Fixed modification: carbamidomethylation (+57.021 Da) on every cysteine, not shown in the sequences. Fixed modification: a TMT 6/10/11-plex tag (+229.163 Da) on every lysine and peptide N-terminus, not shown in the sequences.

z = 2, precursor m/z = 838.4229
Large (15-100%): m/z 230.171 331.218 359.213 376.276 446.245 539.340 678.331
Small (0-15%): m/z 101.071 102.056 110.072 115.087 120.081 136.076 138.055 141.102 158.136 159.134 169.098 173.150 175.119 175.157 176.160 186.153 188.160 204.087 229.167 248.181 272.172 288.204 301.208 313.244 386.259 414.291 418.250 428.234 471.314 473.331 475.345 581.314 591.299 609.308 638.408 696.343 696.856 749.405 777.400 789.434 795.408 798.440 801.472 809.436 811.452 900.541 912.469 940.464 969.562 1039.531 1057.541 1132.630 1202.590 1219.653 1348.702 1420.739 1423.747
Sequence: ESYS(ph)VYVYK, 0.99
Molecular formula: C70[13C]8H117N12[15N]2O24P; Calculated mass: 1674.8312 Da; Mass error: +0.0 ppm; Share of listed intensity explained: 70%; Bonds covered: 8 of 8
Labelled peaks: 102.056 = imm E, 136.076 = imm Y, 230.171 = whole tag, 331.218 = a1, 359.213 = b1, 376.276 = y1, 418.250 = a2, 428.234 = b2-H2O, 446.245 = b2, 539.340 = y2, 581.314 = a3, 591.299 = b3-H2O, 609.308 = b3, 638.408 = y3, 678.331 = b4-H3PO4, 777.400 = b5-H3PO4, 789.434 = parent-H3PO4(2+), 801.472 = y4, 900.541 = y5, 940.464 = b6-H3PO4, 969.562 = y6-H3PO4, 1039.531 = b7-H3PO4, 1132.630 = y7-H3PO4, 1202.590 = b8-H3PO4, 1219.653 = y8-H3PO4

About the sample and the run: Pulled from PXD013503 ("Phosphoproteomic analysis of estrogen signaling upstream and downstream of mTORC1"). Material from Homo sapiens was analysed. Sample conditions: strain: MCF-7; material: cells; mixed conditions: estrogen; estrogen plus rapamycin. Mass spectrometer: Q Exactive.